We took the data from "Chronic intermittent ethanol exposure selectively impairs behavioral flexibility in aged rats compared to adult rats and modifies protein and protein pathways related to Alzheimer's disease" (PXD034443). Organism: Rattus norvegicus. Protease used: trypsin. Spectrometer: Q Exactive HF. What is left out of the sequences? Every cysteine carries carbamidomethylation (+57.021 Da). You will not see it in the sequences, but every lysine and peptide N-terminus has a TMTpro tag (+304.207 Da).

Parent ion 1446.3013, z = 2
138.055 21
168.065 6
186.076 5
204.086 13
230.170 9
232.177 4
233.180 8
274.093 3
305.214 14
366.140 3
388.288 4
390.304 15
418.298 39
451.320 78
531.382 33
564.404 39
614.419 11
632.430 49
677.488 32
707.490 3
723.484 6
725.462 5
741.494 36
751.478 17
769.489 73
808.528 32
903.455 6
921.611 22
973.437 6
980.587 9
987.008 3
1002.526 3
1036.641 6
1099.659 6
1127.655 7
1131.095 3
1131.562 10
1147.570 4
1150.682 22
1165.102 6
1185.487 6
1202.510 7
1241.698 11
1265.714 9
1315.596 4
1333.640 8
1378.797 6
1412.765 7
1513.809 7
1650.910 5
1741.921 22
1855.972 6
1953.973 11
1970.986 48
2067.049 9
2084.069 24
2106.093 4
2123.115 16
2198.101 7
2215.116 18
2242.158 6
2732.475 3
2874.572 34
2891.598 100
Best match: IITHPNFNGNTLDNDIMLIK, high
Chemical formula: C117[13C]14H213N29[15N]4O37S
Precursor error: +0.3 ppm
Intensity explained: 81%
Bonds covered: 17 of 19
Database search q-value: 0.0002
From protein: Trypsin (P00761)
Residues: 78-97
Precursor neutral mass: 2890.588 Da
Peak labels: tag ion (305.214); a1 (390.304); b1 (418.298); y1 (451.320); b2 (531.382); y2 (564.404); b3-H2O (614.419); b3 (632.430); y3 (677.488); a4 (741.494); b4-H2O (751.478); b4 (769.489); y4 (808.528); y5 (921.611); b6 (980.587); y6 (1036.641); a7 (1099.659); b7 (1127.655); y7 (1150.682); b8 (1241.698); y8 (1265.714); y9 (1378.797); b10 (1412.765); b11 (1513.809); y12 (1650.910); b13 (1741.921); b14 (1855.972); b15-NH3 (1953.973); b15 (1970.986); b16-NH3 (2067.049); b16 (2084.069); y16-NH3 (2106.093); y16 (2123.115); b17-NH3 (2198.101); b17 (2215.116); y17-H2O (2242.158); p (2891.598)